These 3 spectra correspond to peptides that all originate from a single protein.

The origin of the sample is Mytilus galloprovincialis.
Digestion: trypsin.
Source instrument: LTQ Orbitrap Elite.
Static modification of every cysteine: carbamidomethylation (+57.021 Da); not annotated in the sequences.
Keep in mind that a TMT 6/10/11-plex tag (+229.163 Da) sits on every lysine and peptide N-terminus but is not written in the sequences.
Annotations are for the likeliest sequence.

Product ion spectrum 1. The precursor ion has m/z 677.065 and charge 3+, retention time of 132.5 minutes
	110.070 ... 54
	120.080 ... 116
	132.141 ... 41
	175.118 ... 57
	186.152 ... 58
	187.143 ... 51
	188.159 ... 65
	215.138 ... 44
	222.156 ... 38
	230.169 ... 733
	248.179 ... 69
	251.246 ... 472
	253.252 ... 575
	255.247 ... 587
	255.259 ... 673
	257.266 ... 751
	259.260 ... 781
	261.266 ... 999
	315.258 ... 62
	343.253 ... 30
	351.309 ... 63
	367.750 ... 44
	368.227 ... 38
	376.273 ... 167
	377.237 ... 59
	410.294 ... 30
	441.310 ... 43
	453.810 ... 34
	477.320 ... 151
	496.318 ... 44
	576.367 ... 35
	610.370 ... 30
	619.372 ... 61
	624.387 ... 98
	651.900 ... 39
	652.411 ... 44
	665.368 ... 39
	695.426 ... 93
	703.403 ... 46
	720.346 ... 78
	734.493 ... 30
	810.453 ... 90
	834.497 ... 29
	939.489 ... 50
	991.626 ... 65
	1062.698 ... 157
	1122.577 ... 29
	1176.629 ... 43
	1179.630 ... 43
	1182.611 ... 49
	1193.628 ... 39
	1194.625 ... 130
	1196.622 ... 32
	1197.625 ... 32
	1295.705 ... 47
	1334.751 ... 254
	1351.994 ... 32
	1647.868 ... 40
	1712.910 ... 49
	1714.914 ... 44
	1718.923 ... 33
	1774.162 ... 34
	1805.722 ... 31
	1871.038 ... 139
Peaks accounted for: Imm-F at 120.080; tag ion at 230.169; b2(2+) at 367.750; y1 at 376.273; b1 at 377.237; y2 at 477.320; b5(2+) at 496.318; b7(2+) at 610.370; y3 at 624.387; y4 at 695.426; b9(2+) at 703.403; b2 at 734.493; y5 at 810.453; y6 at 939.489; b5 at 991.626; y9 at 1182.611; y10 at 1295.705; b8 at 1334.751
What it could be: {"FKLSGVEDAFTK": "99%"}

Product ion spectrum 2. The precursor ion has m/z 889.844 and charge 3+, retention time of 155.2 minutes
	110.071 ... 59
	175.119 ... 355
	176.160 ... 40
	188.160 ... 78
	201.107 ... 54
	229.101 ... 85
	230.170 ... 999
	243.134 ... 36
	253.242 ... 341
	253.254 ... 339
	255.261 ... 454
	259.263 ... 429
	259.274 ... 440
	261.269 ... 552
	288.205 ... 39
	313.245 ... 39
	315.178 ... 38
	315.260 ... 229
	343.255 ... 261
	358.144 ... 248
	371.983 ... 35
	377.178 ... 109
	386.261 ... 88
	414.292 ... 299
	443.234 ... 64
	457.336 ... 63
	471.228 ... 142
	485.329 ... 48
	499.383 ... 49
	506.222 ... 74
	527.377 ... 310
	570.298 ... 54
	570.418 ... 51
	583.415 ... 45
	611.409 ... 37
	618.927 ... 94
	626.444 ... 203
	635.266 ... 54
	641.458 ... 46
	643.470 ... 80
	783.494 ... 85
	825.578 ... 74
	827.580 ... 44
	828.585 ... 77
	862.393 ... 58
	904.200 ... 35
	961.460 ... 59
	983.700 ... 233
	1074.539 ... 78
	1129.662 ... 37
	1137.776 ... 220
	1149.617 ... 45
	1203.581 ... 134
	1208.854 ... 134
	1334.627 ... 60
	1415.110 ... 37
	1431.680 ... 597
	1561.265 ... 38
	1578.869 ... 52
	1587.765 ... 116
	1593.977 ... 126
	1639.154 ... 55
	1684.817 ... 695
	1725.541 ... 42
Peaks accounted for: y1 at 175.119; int PM-CO at 201.107; int PM at 229.101; tag ion at 230.170; int EI at 243.134; a1 at 315.260; b1 at 343.255; int PME at 358.144; y3 at 377.178; b2 at 414.292; int VK at 457.336; int PMEI at 471.228; a3 at 499.383; y4 at 506.222; b3 at 527.377; int PMEIV at 570.298; int IVK at 570.418; int VKPG at 611.409; b8(2+) at 618.927; b4 at 626.444; y5 at 635.266; int AIVK at 641.458; y7 at 862.393; y8 at 961.460; b5 at 983.700; y9 at 1074.539; b7 at 1137.776; y10 at 1203.581; y11 at 1334.627; y12 at 1431.680; y14 at 1587.765; b11 at 1593.977; y15 at 1684.817
What it could be: {"IAIVKPGVPMEIVLNEESDR": "99%"}

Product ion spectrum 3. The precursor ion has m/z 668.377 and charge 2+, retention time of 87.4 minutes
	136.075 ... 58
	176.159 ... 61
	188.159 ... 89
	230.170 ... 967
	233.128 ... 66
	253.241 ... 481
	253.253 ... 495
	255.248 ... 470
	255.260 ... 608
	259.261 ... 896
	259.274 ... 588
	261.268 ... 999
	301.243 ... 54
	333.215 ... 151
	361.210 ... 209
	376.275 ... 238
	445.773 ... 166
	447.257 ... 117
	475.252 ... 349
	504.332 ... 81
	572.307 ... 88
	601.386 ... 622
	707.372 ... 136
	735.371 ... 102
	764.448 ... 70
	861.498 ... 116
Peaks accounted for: Imm-Y at 136.075; tag ion at 230.170; a1 at 333.215; b1 at 361.210; y1 at 376.275; a2 at 447.257; b2 at 475.252; y2 at 504.332; b3 at 572.307; y3 at 601.386; a4 at 707.372; b4 at 735.371; y4 at 764.448; y5 at 861.498
What it could be: {"MNPYPQK": "99%"}

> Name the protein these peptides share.
Hypoxia up-regulated protein 1 (MGAL_10B092176A, A0A8B6D4X4).

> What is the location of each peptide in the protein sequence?
IAIVKPGVPMEIVLNEESDR (37-56), MNPYPQK (464-470), FKLSGVEDAFTK (510-521).

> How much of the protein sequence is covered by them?
Residue count: 39 covered of 593 total (7%).